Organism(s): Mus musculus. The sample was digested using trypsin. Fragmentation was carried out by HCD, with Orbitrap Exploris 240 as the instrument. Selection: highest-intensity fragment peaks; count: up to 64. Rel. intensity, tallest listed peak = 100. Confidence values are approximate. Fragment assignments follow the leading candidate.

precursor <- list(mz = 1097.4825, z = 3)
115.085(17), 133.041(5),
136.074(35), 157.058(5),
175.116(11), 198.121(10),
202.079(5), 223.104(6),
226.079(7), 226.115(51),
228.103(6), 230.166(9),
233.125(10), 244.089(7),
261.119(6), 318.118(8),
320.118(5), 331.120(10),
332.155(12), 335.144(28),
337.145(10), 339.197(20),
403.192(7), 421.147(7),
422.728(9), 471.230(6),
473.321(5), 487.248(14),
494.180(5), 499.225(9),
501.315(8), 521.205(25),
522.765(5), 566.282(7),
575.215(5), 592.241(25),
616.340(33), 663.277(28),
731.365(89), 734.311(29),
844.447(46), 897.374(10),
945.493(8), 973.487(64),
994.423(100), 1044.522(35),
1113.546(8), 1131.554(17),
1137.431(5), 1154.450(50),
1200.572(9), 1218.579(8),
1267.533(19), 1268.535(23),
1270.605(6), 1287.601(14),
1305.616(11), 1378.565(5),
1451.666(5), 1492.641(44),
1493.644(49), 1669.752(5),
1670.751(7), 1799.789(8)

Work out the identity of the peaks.
y1 +R 175.116 | y2 +C(+57.02) 335.144 | y4 +GE 521.205 | y5 +A 592.241 | y6 +A 663.277 | y7 +A 734.311 | y8 +Y 897.374 | y9 +P 994.423 | y10 +C(+57.02) 1154.450 | y11 +L 1267.533 | y13 +PQ 1492.641 | b3 +(+229.16)-TGL 501.315 | b4 +D 616.340 | b5 +D 731.365 | b6 +L 844.447 | b7 +E 973.487 | b8 +A 1044.522 | b9 +S 1131.554 | b10 +S 1218.579 | b11 +S 1305.616 | b14 +YSN 1669.752 | y2-NH3 318.118 | y5-NH3 575.215 | y10-NH3 1137.431 | y12-NH3 1378.565 | b9-H2O 1113.546 | b10-H2O 1200.572 | b11-H2O 1287.601 | a3 473.321 | a7 945.493 | int PQ-CO 198.121 | int SN 202.079 | int NE-H2O 226.079 | int PQ 226.115 | int PY-CO 233.125 | int NE 244.089 | int PY 261.119 | int SNE 331.120 | int PYA 332.155 | int PQL 339.197 | int PYAA 403.192 | int C(+57.02)PY 421.147 | int YSNE 494.180 | int PQLC(+57.02) 499.225 | Imm-C(cam) 133.041 | Imm-Y 136.074 | whole tag 230.166 | y11 iso1 1268.535 | y13 iso1 1493.644 | b14 iso1 1670.751

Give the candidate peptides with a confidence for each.
(+229.16)-TGLDDLEASSSYSNEPQLC(+57.02)PYAAAGEC(+57.02)R (prob. 99%)

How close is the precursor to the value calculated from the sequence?
-13.7 ppm, based on a calculated m/z of 1097.4975.

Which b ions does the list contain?
b3, b4, b5, b6, b7, b8, b9, b10, b11 and b14.

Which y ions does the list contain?
y1, y2, y4, y5, y6, y7, y8, y9, y10, y11 and y13.

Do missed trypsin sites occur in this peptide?
No missed sites.